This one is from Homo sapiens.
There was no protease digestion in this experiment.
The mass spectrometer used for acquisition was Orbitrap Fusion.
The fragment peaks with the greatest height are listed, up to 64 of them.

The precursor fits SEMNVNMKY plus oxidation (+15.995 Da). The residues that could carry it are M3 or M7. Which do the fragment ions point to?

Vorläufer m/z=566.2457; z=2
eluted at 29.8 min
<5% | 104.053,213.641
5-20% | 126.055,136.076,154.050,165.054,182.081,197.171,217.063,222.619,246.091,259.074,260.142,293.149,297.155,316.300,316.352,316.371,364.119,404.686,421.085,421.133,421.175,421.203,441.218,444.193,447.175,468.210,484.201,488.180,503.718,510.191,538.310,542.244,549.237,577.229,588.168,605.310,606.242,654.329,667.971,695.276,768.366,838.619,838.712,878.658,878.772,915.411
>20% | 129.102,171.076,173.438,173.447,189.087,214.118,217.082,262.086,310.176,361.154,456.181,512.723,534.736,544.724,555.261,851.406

The modification must be on M3, not on M7, to fit y4 at 555.261, y5 at 654.329 and y6 at 768.366. M3 carries the modification: SEM[Oxidation]NVNMKY.

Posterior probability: 99%
Identified fragments: 104.05 (immonium M), 136.08 (immonium Y), 182.08 (y1), 189.09 (a2), 217.08 (b2), 293.15 (y2-NH3), 310.18 (y2), 361.15 (internal M[Oxidation]NV), 364.12 (b3), 441.22 (y3), 549.24 (a5), 555.26 (y4), 577.23 (b5), 654.33 (y5), 768.37 (y6), 851.41 (y7-CH4SO), 915.41 (y7)